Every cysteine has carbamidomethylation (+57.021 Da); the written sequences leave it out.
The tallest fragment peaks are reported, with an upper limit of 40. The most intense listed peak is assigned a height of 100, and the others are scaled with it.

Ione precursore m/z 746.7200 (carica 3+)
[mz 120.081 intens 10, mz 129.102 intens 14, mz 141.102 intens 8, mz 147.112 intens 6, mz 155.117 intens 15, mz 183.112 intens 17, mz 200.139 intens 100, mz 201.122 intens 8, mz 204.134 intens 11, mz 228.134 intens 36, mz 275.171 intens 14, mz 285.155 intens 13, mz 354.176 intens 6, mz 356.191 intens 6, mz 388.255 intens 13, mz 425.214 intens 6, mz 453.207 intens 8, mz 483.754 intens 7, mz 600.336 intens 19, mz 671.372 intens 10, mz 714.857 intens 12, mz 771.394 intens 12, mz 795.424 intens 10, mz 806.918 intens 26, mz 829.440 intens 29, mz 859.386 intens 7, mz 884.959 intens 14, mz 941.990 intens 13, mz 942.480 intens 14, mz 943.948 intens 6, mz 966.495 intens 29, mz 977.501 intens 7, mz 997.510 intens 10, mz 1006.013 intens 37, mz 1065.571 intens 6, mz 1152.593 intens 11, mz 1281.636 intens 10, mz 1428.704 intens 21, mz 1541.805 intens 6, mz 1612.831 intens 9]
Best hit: NIGANGVAIFESVHGTAPDIAGK
Reliability: 0.99
Modifications: none | Intensity explained: 84% | Source protein: Isocitrate dehydrogenase [NAD] subunit alpha, mitochondrial (IDH3A, P50213) | Location: 277-299 | Species: Homo sapiens
Peak identities: imm. F 120.081, y(1)-H2O 129.102, y(1) 147.112, a(2) 200.139, y(2) 204.134, b(2) 228.134, y(3) 275.171, b(3) 285.155, b(4) 356.191, y(4) 388.255, b(5)-NH3 453.207, y(10)(2+) 483.754, y(6) 600.336, y(7) 671.372, y(14)(2+) 714.857, y(15)(2+) 771.394, y(16)(2+) 806.918, y(9) 829.440, y(18)(2+) 884.959, y(19)(2+) 941.990, y(10) 966.495, y(20)(2+) 977.501, y(21)-NH3(2+) 997.510, y(21)(2+) 1006.013, y(11) 1065.571, y(12) 1152.593, y(13) 1281.636, y(14) 1428.704, y(15) 1541.805, y(16) 1612.831

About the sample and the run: Source organism: Homo sapiens. The technique used to fragment the peptides was HCD.